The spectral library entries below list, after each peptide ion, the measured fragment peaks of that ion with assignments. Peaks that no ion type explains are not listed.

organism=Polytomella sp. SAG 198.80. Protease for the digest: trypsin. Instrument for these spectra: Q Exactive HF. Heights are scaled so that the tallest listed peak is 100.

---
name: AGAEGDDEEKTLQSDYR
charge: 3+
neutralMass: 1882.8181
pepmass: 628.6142
mass: [136.076, 175.119, 200.103, 338.182, 453.211, 497.260, 505.768, 540.244, 650.291, 668.300, 692.325, 749.840, 769.842, 778.351, 781.386, 864.430, 878.390, 882.432, 906.894, 942.416, 1010.527, 1139.560]
height: [4, 5, 5, 46, 3, 3, 4, 17, 11, 39, 12, 10, 11, 45, 42, 7, 9, 100, 12, 5, 52, 32]
assignment: ["imm. Y", "y1", "b3", "y2", "y3", "y8-NH3 2+", "y8 2+", "y4", "y5-H2O", "y5", "y11 2+", "y12 2+", "y13-NH3 2+", "y13 2+", "y6", "y7-H2O", "y15 2+", "y7", "y16 2+", "prec 2+", "y8", "y9"]
Assignment confidence: 0.99

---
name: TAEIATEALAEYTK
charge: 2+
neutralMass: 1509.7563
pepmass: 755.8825
mass: [129.102, 145.097, 147.112, 173.092, 185.128, 201.087, 215.139, 243.132, 248.160, 256.166, 284.123, 302.134, 314.170, 373.170, 385.210, 387.224, 397.210, 411.223, 415.218, 468.244, 486.257, 522.256, 540.266, 569.288, 587.304, 611.302, 724.385, 795.421, 906.459, 924.466, 1025.511, 1078.536, 1096.549, 1209.638, 1338.677]
height: [2, 7, 2, 15, 3, 3, 4, 2, 4, 2, 5, 35, 5, 9, 3, 4, 5, 14, 7, 8, 9, 6, 18, 3, 2, 27, 22, 35, 6, 26, 70, 17, 100, 32, 11]
assignment: ["y1-H2O", "a2", "y1", "b2", "int IA", "int AE", "int EI-CO", "int EI", "y2", "int ALA", "b3-H2O", "b3", "int AEI", "int ATEA", "int AEIA", "a4", "b4-H2O", "y3", "b4", "b5-H2O", "b5", "y4-H2O", "y4", "b6-H2O", "b6", "y5", "y6", "y7", "y8-H2O", "y8", "y9", "y10-H2O", "y10", "y11", "y12"]
Assignment confidence: 0.99

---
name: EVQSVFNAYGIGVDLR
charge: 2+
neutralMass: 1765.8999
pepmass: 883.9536
mass: [120.080, 136.074, 175.118, 198.086, 201.122, 211.106, 216.097, 228.133, 229.117, 288.201, 333.154, 339.164, 357.173, 403.227, 426.195, 444.206, 525.268, 559.324, 672.403, 712.401, 729.422, 892.480, 946.499, 963.522, 1077.555, 1224.627, 1323.684, 1410.715]
height: [1, 1, 2, 1, 3, 1, 1, 3, 1, 9, 1, 3, 2, 1, 6, 2, 2, 6, 2, 2, 13, 27, 12, 11, 33, 100, 17, 29]
assignment: ["imm. F", "imm. Y", "y1", "int QS-H2O", "a2", "b2-H2O", "int QS", "int VQ", "b2", "y2", "int FNA", "b3-H2O", "b3", "y3", "b4-H2O", "b4", "b5-H2O", "y5", "y6", "y7-NH3", "y7", "y8", "y9-NH3", "y9", "y10", "y11", "y12", "y13"]
Assignment confidence: 0.99

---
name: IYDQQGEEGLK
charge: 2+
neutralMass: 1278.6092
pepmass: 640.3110
mass: [129.102, 136.076, 147.113, 249.160, 277.154, 317.219, 392.182, 407.156, 428.253, 446.261, 575.308, 632.324, 743.360, 760.381, 871.417, 888.438, 985.448, 1003.466, 1166.527]
height: [5, 8, 3, 14, 3, 4, 2, 2, 2, 13, 2, 31, 18, 11, 30, 18, 11, 100, 34]
assignment: ["y1-H2O", "imm. Y", "y1", "a2", "b2", "y3", "b3", "int YDQ", "y4-H2O", "y4", "y5", "y6", "y7-NH3", "y7", "y8-NH3", "y8", "y9-H2O", "y9", "y10"]
Assignment confidence: 0.99

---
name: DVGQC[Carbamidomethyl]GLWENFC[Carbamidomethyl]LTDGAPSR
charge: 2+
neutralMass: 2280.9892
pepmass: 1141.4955
mass: [187.106, 215.101, 331.140, 342.174, 359.201, 400.176, 430.235, 487.259, 560.205, 602.285, 703.330, 713.278, 730.309, 816.415, 976.445, 1123.511, 1237.552, 1366.596, 1552.669, 1722.785]
height: [1, 1, 2, 2, 10, 1, 2, 22, 1, 7, 11, 1, 3, 6, 22, 23, 51, 58, 100, 41]
assignment: ["a2", "b2", "int C[Carbamidomethyl]GL", "y3-NH3", "y3", "b4", "y4", "y5", "b5", "y6", "y7", "b7-NH3", "b7", "y8", "y9", "y10", "y11", "y12", "y13", "y15"]
Assignment confidence: 0.99

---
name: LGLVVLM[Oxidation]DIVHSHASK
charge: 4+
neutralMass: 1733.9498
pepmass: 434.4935
mass: [129.102, 130.086, 143.117, 147.112, 185.164, 199.143, 213.159, 234.144, 263.069, 270.179, 284.196, 296.133, 305.181, 333.668, 355.267, 369.247, 376.154, 383.263, 439.741, 442.241, 475.218, 482.332, 497.255, 529.269, 538.774, 570.776, 595.316, 627.309, 648.322, 666.327, 765.396, 993.504]
height: [8, 4, 8, 7, 12, 5, 6, 9, 8, 17, 25, 6, 8, 11, 15, 8, 21, 19, 7, 8, 18, 10, 8, 54, 28, 16, 28, 18, 9, 79, 100, 70]
assignment: ["y1-H2O", "y1-NH3", "a2", "y1", "int LV-CO", "int VV", "int LV", "y2", "int M[Oxidation]D", "int GLV", "b3", "int SHA", "y3", "y6 2+", "a4", "int GLVV", "int LM[Oxidation]D", "b4", "y8 2+", "y4", "int VLM[Oxidation]D", "b5", "y9 2+", "y5", "y10-CH4SO 2+", "y10 2+", "y11-CH4SO 2+", "y11 2+", "y6-H2O", "y6", "y7", "y9"]
Assignment confidence: 0.99